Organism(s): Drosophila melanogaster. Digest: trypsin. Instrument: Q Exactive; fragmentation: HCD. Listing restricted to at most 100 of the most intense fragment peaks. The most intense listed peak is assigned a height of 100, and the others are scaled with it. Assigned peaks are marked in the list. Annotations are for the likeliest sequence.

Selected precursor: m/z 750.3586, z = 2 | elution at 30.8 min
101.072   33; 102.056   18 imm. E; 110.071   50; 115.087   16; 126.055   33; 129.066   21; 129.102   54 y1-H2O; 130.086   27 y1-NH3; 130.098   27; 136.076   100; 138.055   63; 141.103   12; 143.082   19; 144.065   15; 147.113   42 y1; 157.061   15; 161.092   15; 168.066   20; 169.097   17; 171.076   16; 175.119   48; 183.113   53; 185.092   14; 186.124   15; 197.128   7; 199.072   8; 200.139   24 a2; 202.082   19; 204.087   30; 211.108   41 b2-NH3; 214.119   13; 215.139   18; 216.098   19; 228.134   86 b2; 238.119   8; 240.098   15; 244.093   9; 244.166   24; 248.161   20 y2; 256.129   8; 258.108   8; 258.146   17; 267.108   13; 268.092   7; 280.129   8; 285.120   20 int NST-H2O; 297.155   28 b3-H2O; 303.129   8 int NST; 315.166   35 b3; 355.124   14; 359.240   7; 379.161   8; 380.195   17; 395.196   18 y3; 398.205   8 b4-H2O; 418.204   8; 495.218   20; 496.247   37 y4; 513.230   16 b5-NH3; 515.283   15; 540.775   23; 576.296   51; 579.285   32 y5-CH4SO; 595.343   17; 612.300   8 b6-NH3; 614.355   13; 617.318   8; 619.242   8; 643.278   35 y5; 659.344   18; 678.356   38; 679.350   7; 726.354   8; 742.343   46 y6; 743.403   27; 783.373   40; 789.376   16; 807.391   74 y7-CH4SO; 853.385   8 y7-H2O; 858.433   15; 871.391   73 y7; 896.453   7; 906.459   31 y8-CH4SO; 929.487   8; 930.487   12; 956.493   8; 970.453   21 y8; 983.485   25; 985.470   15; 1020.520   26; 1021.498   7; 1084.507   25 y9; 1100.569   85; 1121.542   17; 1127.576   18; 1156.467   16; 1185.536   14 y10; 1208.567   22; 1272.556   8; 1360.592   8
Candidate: LNSTNVEVM[Oxidation]TM[Oxidation]TK, probability 99%
PTMs: oxidation on M9 and oxidation on M11; Formula: C60H106N16O24S2; Calculated mass: 1498.7007 Da; Precursor mass error: +1.3 ppm; Share of listed intensity explained: 36%; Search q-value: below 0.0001; Source protein: Proteasome subunit alpha type-5 (Prosalpha5, Q95083); Position in protein: 212-224; Species: Drosophila melanogaster; Order not shown by the fragments: L1-N2